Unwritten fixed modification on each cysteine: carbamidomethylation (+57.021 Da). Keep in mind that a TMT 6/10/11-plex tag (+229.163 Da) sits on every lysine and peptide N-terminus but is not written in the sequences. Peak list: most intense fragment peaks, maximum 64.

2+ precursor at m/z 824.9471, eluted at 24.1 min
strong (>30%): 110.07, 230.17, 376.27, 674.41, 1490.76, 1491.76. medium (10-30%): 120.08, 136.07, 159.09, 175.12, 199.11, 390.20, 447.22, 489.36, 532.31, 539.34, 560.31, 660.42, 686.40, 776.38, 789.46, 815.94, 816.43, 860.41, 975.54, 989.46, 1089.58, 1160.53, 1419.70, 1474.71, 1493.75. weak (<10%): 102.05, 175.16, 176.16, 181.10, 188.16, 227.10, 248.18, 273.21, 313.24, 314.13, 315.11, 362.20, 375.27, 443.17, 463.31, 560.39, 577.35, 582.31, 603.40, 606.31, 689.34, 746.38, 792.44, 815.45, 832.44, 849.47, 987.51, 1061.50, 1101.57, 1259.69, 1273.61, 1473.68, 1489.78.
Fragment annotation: {"imm. E": 102.05, "imm. W": 159.09, "tag ion": 230.17, "a1": 362.20, "y1": 376.27, "b1": 390.20, "b2": 447.22, "y2": 489.36, "a3": 532.31, "b3": 560.31, "y3": 603.40, "y4": 660.42, "y5": 789.46, "prec-H2O++": 815.94, "prec-NH3++": 816.43, "b5": 860.41, "y6": 975.54, "b6": 989.46, "y7": 1089.58, "b8": 1160.53, "y9": 1259.69, "b9": 1273.61}
Proposed peptide: CGINWEGNLK
Confidence: very strong, 99%
PTMs: only the fixed ones; Theoretical neutral mass: 1647.8809 Da; Matched intensity: 48%; Cleavages seen: 9 of 9; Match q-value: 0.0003; Organism: Gallus gallus

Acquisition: The sample was prepared from Gallus gallus. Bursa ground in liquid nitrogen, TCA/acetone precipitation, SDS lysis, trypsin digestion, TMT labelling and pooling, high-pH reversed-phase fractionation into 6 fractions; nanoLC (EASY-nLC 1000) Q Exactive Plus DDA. Experimental condition: strain: specific-pathogen-free chicken; material: bursa of Fabricius; fraction: 5. Protein cleavage by trypsin. Instrument used: Q Exactive Plus. Fragmentation used: HCD.